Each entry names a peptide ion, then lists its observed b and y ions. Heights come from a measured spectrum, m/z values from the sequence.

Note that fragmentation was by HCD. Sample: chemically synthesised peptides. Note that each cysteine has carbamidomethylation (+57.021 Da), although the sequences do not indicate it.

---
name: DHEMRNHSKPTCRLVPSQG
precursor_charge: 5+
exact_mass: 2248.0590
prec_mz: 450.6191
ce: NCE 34
mz: [204.098, 253.093, 335.142, 379.174, 382.136, 392.164, 411.524, 460.693, 487.251, 504.209, 550.584, 568.257, 588.279, 621.302, 682.663, 920.379]
h: [4.9, 100.0, 3.3, 24.6, 18.0, 3.3, 3.3, 19.7, 4.9, 16.4, 37.7, 36.1, 29.5, 75.4, 4.9, 3.3]
assignment: ["y2+", "b2+", "b5++", "b9+++", "b3+", "b6++", "b10+++", "b7++", "y5+", "b8++", "b13+++", "b9++", "b14+++", "b15+++", "b17+++", "b7+"]

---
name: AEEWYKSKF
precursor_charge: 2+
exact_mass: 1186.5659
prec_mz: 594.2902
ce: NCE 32
mz: [166.086, 201.087, 294.181, 330.130, 381.213, 429.729, 494.250, 509.308, 511.751, 516.209, 558.772, 672.372, 679.272, 858.451, 894.399, 987.493, 1022.494, 1116.536]
h: [23.0, 100.0, 13.0, 37.0, 20.0, 7.0, 16.0, 36.0, 2.0, 10.0, 10.0, 50.0, 4.0, 38.0, 7.0, 37.0, 4.0, 3.0]
assignment: ["y1+", "b2+", "y2+", "b3+", "y3+", "y6++", "y7++", "y4+", "b8++", "b4+", "y8++", "y5+", "b5+", "y6+", "b7+", "y7+", "b8+", "y8+"]

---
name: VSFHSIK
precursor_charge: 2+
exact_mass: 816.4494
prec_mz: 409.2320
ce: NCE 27
mz: [147.113, 187.108, 242.648, 260.197, 316.182, 347.229, 359.698, 471.235, 484.288, 558.267, 631.356, 671.351, 718.388]
h: [14.0, 18.0, 4.0, 4.0, 15.0, 15.0, 44.0, 3.0, 22.0, 4.0, 45.0, 3.0, 100.0]
assignment: ["y1+", "b2+", "y4++", "y2+", "y5++", "y3+", "y6++", "b4+", "y4+", "b5+", "y5+", "b6+", "y6+"]

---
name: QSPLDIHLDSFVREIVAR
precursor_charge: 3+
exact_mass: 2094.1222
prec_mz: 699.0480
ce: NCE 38
mz: [175.119, 216.098, 246.156, 313.151, 345.224, 421.764, 458.309, 495.298, 538.814, 587.351, 596.328, 652.870, 721.399, 777.941, 835.455, 891.997, 940.523, 984.039, 1076.621, 1191.648]
h: [55.0, 15.0, 5.0, 2.0, 7.0, 1.0, 12.0, 3.0, 100.0, 13.0, 30.0, 63.0, 99.0, 87.0, 62.0, 28.0, 63.0, 5.0, 11.0, 2.0]
assignment: ["y1+", "b2+", "y2+", "b3+", "y3+", "y7++", "y4+", "y8++", "y9++", "y5+", "y10++", "y11++", "y12++", "y13++", "y14++", "y15++", "y16++", "y17++", "y9+", "y10+"]

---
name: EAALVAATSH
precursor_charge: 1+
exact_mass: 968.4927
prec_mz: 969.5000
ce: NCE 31
mz: [156.077, 201.087, 243.109, 272.124, 344.156, 385.208, 415.194, 484.277, 486.231, 555.314, 585.299, 626.351, 727.398]
h: [58.0, 16.0, 51.0, 54.0, 62.0, 55.0, 76.0, 51.0, 100.0, 32.0, 22.0, 31.0, 15.0]
assignment: ["y1+", "b2+", "y2+", "b3+", "y3+", "b4+", "y4+", "b5+", "y5+", "b6+", "y6+", "b7+", "b8+"]

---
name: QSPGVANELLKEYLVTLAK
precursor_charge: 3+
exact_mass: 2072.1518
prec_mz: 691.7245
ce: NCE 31
mz: [147.113, 216.098, 218.150, 313.151, 331.234, 432.282, 531.350, 532.821, 589.363, 644.434, 645.905, 710.427, 767.448, 802.967, 807.497, 852.501, 881.011, 929.538, 936.540, 973.054, 1064.635, 1177.719, 1290.803, 1419.846]
h: [16.0, 37.0, 24.0, 1.0, 12.0, 22.0, 11.0, 11.0, 4.0, 9.0, 4.0, 6.0, 12.0, 58.0, 19.0, 13.0, 39.0, 100.0, 30.0, 5.0, 19.0, 9.0, 4.0, 1.0]
assignment: ["y1+", "b2+", "y2+", "b3+", "y3+", "y4+", "y5+", "y9++", "y10++", "y6+", "y11++", "y12++", "y13++", "y14++", "y7+", "y15++", "y16++", "y17++", "y8+", "y18++", "y9+", "y10+", "y11+", "y12+"]

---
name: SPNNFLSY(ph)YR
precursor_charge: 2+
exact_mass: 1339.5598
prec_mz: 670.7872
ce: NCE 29
mz: [175.119, 185.092, 299.135, 338.182, 413.178, 560.246, 581.212, 627.271, 668.244, 673.330, 781.328, 928.396, 1042.439, 1156.482]
h: [12.0, 16.0, 5.0, 12.0, 17.0, 19.0, 15.0, 24.0, 89.0, 4.0, 100.0, 51.0, 35.0, 27.0]
assignment: ["y1+", "b2+", "b3+", "y2+", "b4+", "b5+", "y3+", "y9++", "y4+", "b6+", "y5+", "y6+", "y7+", "y8+"]

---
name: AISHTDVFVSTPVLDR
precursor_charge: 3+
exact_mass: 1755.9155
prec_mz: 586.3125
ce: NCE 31
mz: [175.119, 185.128, 290.146, 300.179, 350.703, 403.230, 409.219, 436.219, 502.298, 510.267, 599.351, 625.294, 700.399, 724.362, 743.388, 787.431, 843.446, 871.431, 886.499, 970.499, 1057.531]
h: [20.0, 1.0, 3.0, 34.0, 3.0, 14.0, 3.0, 3.0, 12.0, 4.0, 100.0, 13.0, 13.0, 47.0, 2.0, 45.0, 6.0, 48.0, 7.0, 7.0, 2.0]
assignment: ["y1+", "b2+", "y2+", "y5++", "y6++", "y3+", "b4+", "b8++", "y4+", "b5+", "y5+", "b6+", "y6+", "b7+", "y13++", "y7+", "y15++", "b8+", "y8+", "b9+", "b10+"]

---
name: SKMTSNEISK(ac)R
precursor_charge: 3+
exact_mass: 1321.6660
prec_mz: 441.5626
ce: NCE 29
mz: [175.119, 216.134, 216.632, 268.131, 273.174, 345.224, 347.175, 389.674, 432.257, 448.222, 535.254, 545.341, 649.297, 674.383, 778.340]
h: [10.0, 7.0, 4.0, 1.0, 2.0, 6.0, 3.0, 2.0, 100.0, 4.0, 3.0, 32.0, 5.0, 6.0, 11.0]
assignment: ["y1+", "b2+", "y3++", "b5++", "y4++", "y2+", "b3+", "b7++", "y3+", "b4+", "b5+", "y4+", "b6+", "y5+", "b7+"]

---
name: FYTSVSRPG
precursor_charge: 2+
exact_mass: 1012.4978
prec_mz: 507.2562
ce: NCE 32
mz: [311.139, 329.193, 412.187, 416.225, 515.294, 602.326, 703.373, 866.437]
h: [15.0, 10.0, 4.0, 30.0, 18.0, 37.0, 100.0, 10.0]
assignment: ["b2+", "y3+", "b3+", "y4+", "y5+", "y6+", "y7+", "y8+"]

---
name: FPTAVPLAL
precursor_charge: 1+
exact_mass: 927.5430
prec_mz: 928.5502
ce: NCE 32
mz: [203.139, 245.128, 316.223, 346.176, 413.276, 417.213, 512.344, 516.282, 797.456]
h: [10.0, 16.0, 6.0, 18.0, 100.0, 95.0, 7.0, 83.0, 6.0]
assignment: ["y2+", "b2+", "y3+", "b3+", "y4+", "b4+", "y5+", "b5+", "b8+"]

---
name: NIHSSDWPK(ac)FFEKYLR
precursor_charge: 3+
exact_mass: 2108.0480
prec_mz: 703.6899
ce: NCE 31
mz: [175.119, 228.134, 288.203, 365.193, 451.266, 501.774, 579.361, 635.353, 654.284, 708.404, 728.393, 785.906, 829.422, 840.363, 855.472, 872.938, 941.468, 1002.541, 1172.646, 1269.699]
h: [16.0, 4.0, 5.0, 18.0, 14.0, 13.0, 23.0, 100.0, 21.0, 26.0, 36.0, 6.0, 20.0, 28.0, 47.0, 46.0, 56.0, 70.0, 16.0, 40.0]
assignment: ["y1+", "b2+", "y2+", "b3+", "y3+", "y7++", "y4+", "y9++", "b6+", "y5+", "y10++", "y11++", "y12++", "b7+", "y6+", "y13++", "y14++", "y7+", "y8+", "y9+"]

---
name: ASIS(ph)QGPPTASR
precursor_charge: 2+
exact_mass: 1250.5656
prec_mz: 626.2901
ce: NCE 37
mz: [159.076, 175.119, 262.151, 314.674, 333.188, 434.236, 531.289, 628.341, 685.363, 813.421, 980.420]
h: [8.0, 18.0, 7.0, 22.0, 7.0, 7.0, 24.0, 81.0, 100.0, 17.0, 3.0]
assignment: ["b2+", "y1+", "y2+", "y6++", "y3+", "y4+", "y5+", "y6+", "y7+", "y8+", "y9+"]